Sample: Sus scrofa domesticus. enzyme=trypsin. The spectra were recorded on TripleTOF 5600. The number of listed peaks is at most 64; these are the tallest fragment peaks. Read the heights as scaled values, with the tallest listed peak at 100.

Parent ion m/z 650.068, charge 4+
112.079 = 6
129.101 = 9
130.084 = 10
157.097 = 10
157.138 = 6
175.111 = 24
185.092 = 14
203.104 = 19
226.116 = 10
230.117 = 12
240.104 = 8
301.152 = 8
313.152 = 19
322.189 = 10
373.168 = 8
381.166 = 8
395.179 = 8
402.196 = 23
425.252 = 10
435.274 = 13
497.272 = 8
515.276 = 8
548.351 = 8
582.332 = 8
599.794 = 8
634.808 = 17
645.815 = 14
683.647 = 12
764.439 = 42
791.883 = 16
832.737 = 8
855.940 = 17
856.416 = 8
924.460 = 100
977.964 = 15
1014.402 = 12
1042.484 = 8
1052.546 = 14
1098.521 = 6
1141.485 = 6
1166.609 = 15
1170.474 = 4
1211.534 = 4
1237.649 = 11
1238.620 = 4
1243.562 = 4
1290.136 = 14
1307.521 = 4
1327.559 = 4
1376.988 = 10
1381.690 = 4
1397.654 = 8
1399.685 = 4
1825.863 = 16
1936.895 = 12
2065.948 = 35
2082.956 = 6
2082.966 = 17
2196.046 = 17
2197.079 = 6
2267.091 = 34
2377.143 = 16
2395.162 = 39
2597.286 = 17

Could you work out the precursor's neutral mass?
Neutral mass: 2596.243 Da; formula: (m/z − 1.00728) × 4.

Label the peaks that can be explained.
175.111 = a(2); 185.092 = b(2)-H2O; 203.104 = b(2); 301.152 = int. TQA; 313.152 = b(3)-H2O; 322.189 = y(2); 402.196 = b(4); 435.274 = y(3); 497.272 = b(5)-H2O; 515.276 = b(5); 548.351 = y(4); 645.815 = precursor-NH3^4; 764.439 = y(6); 791.883 = y(13)^2; 832.737 = y(21)^3; 855.940 = y(14)^2; 924.460 = y(7); 977.964 = y(16)^2; 1052.546 = y(8); 1098.521 = y(18)^2; 1166.609 = y(9); 1237.649 = y(10); 1397.654 = y(11); 1825.863 = y(15); 1936.895 = y(16)-H2O; 2065.948 = y(17)-NH3; 2082.966 = y(17); 2196.046 = y(18); 2267.091 = y(19); 2377.143 = y(20)-H2O; 2395.162 = y(20)

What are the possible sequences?
1. TTQAIQEDKGQC[Carbamidomethyl]ANKC[Carbamidomethyl]DTLLFR: 99%